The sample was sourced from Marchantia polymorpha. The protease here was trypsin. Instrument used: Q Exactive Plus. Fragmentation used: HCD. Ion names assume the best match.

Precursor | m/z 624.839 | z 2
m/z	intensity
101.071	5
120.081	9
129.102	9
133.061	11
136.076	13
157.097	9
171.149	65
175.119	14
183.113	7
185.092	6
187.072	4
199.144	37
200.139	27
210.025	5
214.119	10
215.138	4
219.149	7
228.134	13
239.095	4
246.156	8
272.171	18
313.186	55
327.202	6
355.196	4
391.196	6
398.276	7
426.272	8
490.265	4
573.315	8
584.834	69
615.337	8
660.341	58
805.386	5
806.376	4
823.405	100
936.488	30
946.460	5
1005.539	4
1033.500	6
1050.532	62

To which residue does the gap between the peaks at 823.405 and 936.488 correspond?
Delta = 113.083; match: leucine or isoleucine (L/I) (residue mass 113.084).

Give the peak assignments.
175.119 is y1, 246.156 is y2, 573.315 is y5, 660.341 is y6, 823.405 is y7, 936.488 is y8, 1050.532 is y9, 199.144 is b2, 313.186 is b3, 426.272 is b4, 806.376 is y7-NH3, 1033.500 is y9-NH3, 171.149 is a2, 398.276 is a4, 200.139 is internal NL-CO, 214.119 is internal VN, 228.134 is internal NL, 327.202 is internal VNL, 391.196 is internal NLY, 490.265 is internal VNLY, 136.076 is imm. Y

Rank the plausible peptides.
  VVNLYSNNVAR, very strong

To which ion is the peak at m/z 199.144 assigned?
mz=199.144; ion=b2; description=the first 2 residues (VV), charge 1+

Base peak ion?
Ion: y7. m/z: 823.405. Corresponds to the last 7 residues (YSNNVAR), charge 1+.

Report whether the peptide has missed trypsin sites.
No, none.